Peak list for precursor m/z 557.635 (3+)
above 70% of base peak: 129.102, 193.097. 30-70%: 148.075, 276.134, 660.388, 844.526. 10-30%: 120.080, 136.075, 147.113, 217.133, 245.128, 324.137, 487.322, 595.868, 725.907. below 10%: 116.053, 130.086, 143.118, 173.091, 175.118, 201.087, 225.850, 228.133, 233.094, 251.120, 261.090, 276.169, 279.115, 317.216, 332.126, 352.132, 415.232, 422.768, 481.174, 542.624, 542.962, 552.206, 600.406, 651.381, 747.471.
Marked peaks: 120.080 is imm. F | 129.102 is y1-18 | 130.086 is y1-17 | 136.075 is imm. Y | 147.113 is y1 | 173.091 is internal EA-28 | 193.097 is a1 | 201.087 is internal EA | 217.133 is internal PF-28 | 228.133 is internal GIG | 233.094 is internal ME-28 | 245.128 is internal PF | 261.090 is internal ME | 276.169 is internal FK | 317.216 is y3 | 324.137 is a2 | 332.126 is internal MEA | 352.132 is b2 | 415.232 is internal PFLG | 422.768 is y8^2 | 481.174 is b3 | 487.322 is y5 | 552.206 is b4 | 595.868 is y11^2 | 600.406 is y6 | 651.381 is y12-18^2 | 660.388 is y12^2 | 725.907 is y13^2 | 747.471 is y7 | 844.526 is y8
Likeliest peptide: [Carbamidomethyl]-YMEAFKPFLGIGLK, probability 0.85
Modifications: carbamidomethylation on the N-terminus
Molecular formula: C81H123N17O19S
Cleavages seen: 10 of 13
Source protein: Importin subunit beta-1 (KPNB1, Q14974)
Organism: Homo sapiens
Measured neutral mass: 1669.883 Da
Order not shown by the fragments: F5-K6, G10-I11, G12-L13

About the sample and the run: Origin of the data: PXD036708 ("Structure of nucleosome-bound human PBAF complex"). The sample was sourced from Homo sapiens. Protease: trypsin. Precursors were fragmented using HCD; instrument: Q Exactive.